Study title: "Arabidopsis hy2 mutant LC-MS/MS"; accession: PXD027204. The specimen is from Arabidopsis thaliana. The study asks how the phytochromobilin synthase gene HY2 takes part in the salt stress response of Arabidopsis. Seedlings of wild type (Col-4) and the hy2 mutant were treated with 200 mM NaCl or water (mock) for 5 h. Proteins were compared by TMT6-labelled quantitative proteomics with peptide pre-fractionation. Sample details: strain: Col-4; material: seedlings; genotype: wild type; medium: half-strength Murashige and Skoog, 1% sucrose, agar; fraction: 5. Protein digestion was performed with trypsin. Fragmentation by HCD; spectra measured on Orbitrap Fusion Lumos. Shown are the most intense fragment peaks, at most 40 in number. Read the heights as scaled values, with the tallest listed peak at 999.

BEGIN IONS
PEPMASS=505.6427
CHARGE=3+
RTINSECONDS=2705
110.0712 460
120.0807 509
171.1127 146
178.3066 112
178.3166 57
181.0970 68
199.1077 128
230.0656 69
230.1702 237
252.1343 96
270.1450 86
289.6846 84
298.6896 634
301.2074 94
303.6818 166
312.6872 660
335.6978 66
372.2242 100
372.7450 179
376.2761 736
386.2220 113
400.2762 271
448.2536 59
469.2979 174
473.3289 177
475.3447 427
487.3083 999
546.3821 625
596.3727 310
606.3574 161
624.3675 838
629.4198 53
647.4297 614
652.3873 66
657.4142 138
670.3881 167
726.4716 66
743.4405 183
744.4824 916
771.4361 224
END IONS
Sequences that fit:
* (tmt)-AVSHFPTAVK(tmt), 99%
PTMs: a TMT 6/10/11-plex tag on the N-terminus and a TMT 6/10/11-plex tag on K10; Formula: C65[13C]8H117N15[15N]2O17; Theoretical neutral mass: 1513.9022 Da; Precursor mass error: +2.7 ppm; Backbone bonds with an ion: 9 of 9; Observed mass: 1513.906 Da
What each peak is:
376.2761	y1
475.3447	y2
546.3821	y3
647.4297	y4
744.4824	y5
372.7450	y5²⁺
301.2074	b1
400.2762	b2
487.3083	b3
624.3675	b4
312.6872	b4²⁺
771.4361	b5
386.2220	b5²⁺
629.4198	y4-H2O
726.4716	y5-H2O
469.2979	b3-H2O
606.3574	b4-H2O
303.6818	b4-H2O²⁺
596.3727	a4
743.4405	a5
171.1127	int(AV)
181.0970	int(PT-H2O)
199.1077	int(PT)
252.1343	int(PTA-H2O)
270.1450	int(PTA)
110.0712	Imm-H
120.0807	Imm-F
230.1702	tag ion